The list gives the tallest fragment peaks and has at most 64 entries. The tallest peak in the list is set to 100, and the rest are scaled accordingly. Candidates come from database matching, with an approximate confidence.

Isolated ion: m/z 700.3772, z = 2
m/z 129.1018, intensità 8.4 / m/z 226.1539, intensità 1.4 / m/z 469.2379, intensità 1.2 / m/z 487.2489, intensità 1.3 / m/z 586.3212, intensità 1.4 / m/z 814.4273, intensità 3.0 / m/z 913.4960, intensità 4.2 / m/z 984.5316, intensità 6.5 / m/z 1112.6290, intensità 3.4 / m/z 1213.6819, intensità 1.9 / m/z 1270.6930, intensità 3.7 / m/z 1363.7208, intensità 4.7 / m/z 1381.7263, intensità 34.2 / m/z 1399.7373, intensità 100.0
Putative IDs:
  EGTKAVTKYTSSK | 99%
Elemental formula: C60H102N16O22
Theoretical neutral mass: 1398.7355 Da
Precursor mass error: +3.1 ppm
Intensity explained: 77%
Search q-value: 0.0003
Observed mass: 1398.740 Da
Order taken from the database: T7-K13
Peak identities: 1399.7373 -> parent | 129.1018 -> y1-H2O | 984.5316 -> y9 | 913.4960 -> y8 | 1270.6930 -> y12 | 1112.6290 -> y10 | 814.4273 -> y7 | 1213.6819 -> y11 | 586.3212 -> b6 | 487.2489 -> b5 | 469.2379 -> b5-H2O

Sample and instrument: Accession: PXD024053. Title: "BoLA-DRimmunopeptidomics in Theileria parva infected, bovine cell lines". The sample material stems from Bos taurus. Cell lysis, BoLA-I depletion then BoLA-DR immunoaffinity capture (ILA-21), acid elution, RP-HPLC fractionation with odd/even pooling; nanoLC-MS/MS on PepMap C18, HCD top20 on Orbitrap Fusion Lumos or Q Exactive HF-X. Enzyme: none (no digestion step).